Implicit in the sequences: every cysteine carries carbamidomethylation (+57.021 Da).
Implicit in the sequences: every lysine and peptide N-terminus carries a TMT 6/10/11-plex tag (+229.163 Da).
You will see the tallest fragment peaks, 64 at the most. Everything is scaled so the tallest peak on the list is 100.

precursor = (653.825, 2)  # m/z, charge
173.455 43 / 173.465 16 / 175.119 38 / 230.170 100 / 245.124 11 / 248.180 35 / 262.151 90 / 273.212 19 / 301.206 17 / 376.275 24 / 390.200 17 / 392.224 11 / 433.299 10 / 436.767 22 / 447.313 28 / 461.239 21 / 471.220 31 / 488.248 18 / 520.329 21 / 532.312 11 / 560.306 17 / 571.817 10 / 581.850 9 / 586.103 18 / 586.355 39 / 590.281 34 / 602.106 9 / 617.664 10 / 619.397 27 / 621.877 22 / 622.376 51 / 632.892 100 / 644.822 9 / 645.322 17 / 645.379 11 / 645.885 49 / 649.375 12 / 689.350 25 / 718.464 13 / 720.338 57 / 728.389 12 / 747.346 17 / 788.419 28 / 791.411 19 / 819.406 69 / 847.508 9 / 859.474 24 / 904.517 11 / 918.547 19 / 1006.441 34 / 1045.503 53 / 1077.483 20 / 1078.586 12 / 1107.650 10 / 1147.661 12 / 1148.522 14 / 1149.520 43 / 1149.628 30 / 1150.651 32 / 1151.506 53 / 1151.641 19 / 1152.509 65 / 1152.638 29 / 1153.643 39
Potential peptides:
1. ACVCVPESR: firm
Chemical formula: C50[13C]4H92N15[15N]O17S2
Calculated monoisotopic mass: 1305.6372 Da
Bond coverage: 7 of 8
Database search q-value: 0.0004
Stretches of unproven order: P6-E7
Interpreted peaks:
y1+ 175.119
whole tag 230.170
y2-NH3+ 245.124
y2+ 262.151
a1+ 273.212
b1+ 301.206
b2+ 461.239
y4-NH3+ 471.220
y4+ 488.248
a3+ 532.312
b3+ 560.306
precursor-H2O++ 644.822
b4+ 720.338
y6+ 747.346
a5+ 791.411
b5+ 819.406
y8+ 1006.441
b7+ 1045.503
Probable co-eluting peptide: CAEVVSGK [z=2] - y1+ 376.275, y2+ 433.299, y3+ 520.329, b3+ 590.281, y4+ 619.397, b4+ 689.350, y5+ 718.464, b5+ 788.419, y6+ 847.508, y7+ 918.547

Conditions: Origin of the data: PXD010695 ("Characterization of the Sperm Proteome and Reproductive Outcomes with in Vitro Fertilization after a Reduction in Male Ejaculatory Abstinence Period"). This one is from Homo sapiens. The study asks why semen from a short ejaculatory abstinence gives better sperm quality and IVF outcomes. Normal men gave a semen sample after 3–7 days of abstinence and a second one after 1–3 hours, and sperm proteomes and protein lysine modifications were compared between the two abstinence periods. Experimental condition: material: sperm from semen; clinical group: normal. Proteolysis was carried out with trypsin. MS2 spectra: HCD, acquired on Orbitrap Fusion.